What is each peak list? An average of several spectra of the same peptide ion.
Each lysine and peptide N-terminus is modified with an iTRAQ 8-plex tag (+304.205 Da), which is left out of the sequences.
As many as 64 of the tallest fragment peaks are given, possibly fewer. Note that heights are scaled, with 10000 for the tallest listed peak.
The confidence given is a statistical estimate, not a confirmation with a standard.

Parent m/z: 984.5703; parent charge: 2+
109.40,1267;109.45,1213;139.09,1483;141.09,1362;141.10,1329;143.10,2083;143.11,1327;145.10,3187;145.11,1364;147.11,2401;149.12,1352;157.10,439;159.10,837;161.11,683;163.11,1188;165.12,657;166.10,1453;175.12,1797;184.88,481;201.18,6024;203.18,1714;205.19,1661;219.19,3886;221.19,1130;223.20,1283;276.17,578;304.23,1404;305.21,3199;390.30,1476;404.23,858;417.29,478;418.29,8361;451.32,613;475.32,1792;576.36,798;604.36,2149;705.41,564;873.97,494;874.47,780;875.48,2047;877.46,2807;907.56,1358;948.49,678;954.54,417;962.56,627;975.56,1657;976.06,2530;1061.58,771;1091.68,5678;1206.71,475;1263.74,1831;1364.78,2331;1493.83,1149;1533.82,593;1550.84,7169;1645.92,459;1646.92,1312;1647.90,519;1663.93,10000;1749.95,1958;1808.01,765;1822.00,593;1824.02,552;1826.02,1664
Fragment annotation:
mz,ion
175.12,y1 +R
276.17,y2 +T
404.23,y3 +Q
907.56,y5 +AK
1091.68,y7 +AI
1206.71,y8 +D
1263.74,y9 +G
1364.78,y10 +T
1493.83,y11 +E
1550.84,y12 +G
418.29,b1 +L
475.32,b2 +G
604.36,b3 +E
705.41,b4 +T
877.46,b6 +GD
948.49,b7 +A
1061.58,b8 +I
1533.82,y12-NH3
390.30,a1
576.36,a3
975.56,precursor-H2O^2+
976.06,precursor-NH3^2+
305.21,tag ion
Call: LGETGDAIAKQTR
Confidence: very high
Chemical formula: C70[13C]14H146N24[15N]2O27; Protein match: Uncharacterized protein YqjD (yqjD, P64581); Protein's organism: Escherichia coli; Residues the ladder does not order: A9-K10

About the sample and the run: The sample was prepared from Escherichia coli. Spectra were acquired by HCD fragmentation.